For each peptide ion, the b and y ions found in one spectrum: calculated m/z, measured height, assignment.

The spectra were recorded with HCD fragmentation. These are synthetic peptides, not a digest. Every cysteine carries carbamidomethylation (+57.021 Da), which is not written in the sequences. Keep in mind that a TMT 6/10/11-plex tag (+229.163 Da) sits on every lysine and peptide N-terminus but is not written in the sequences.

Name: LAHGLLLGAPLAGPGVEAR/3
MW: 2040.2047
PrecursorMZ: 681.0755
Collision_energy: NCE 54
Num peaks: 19
175.1190 130 y1
246.1561 140 y2
276.1788 909 b3++
304.6895 659 b4++
343.2543 340 b1
361.2315 90 b5++
375.1987 20 y3
414.2914 999 b2
417.7736 10 b6++
531.2885 20 y5
551.3503 160 b3
608.3718 360 b4
628.3413 40 y6
685.3628 40 y7
721.4558 80 b5
756.3999 70 y8
834.5399 20 b6
869.4839 20 y9
966.5367 30 y10

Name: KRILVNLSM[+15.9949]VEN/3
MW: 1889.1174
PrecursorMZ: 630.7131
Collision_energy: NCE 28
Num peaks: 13
133.0608 350 y1
262.1034 120 y2
294.2177 50 b1++
361.1718 60 y3
485.3523 20 b4++
508.2072 10 y4
534.8865 30 b5++
591.9080 70 b6++
648.4500 150 b7++
691.9660 310 b8++
765.4837 999 b9++
815.0179 639 b10++
879.5392 450 b11++

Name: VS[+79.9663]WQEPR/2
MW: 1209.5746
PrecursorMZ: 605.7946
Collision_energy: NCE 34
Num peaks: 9
175.1190 90 y1
272.1717 999 y2
329.2386 100 b1
401.2143 20 y3
496.2370 20 b2
529.2729 20 y4
715.3522 50 y5
810.3749 10 b4
939.4175 30 b5

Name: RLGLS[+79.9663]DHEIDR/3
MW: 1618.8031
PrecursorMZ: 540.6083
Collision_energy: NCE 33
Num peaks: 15
175.1190 999 y1
193.6393 50 b1++
278.6920 80 b3++
290.1459 40 y2
335.1694 100 y5++
386.2713 30 b1
392.6828 40 y6++
403.2299 250 y3
476.2467 250 b6++
532.2725 230 y4
544.7762 60 b7++
609.2975 80 b8++
669.3315 859 y5
723.3530 160 b10++
784.3584 130 y6

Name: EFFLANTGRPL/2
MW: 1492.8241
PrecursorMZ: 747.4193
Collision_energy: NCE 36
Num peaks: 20
229.1547 759 y2
359.2128 709 b1
385.2558 30 y3
442.2773 90 y4
506.2812 370 b2
543.3250 100 y5
633.3456 999 b9++
653.3496 470 b3
657.3679 110 y6
681.8720 100 b10++
728.4050 300 y7
766.4337 420 b4
837.4708 360 b5
841.4890 210 y8
951.5137 220 b6
988.5574 210 y9
1052.5614 80 b7
1109.5829 100 b8
1135.6259 320 y10
1265.6840 90 b9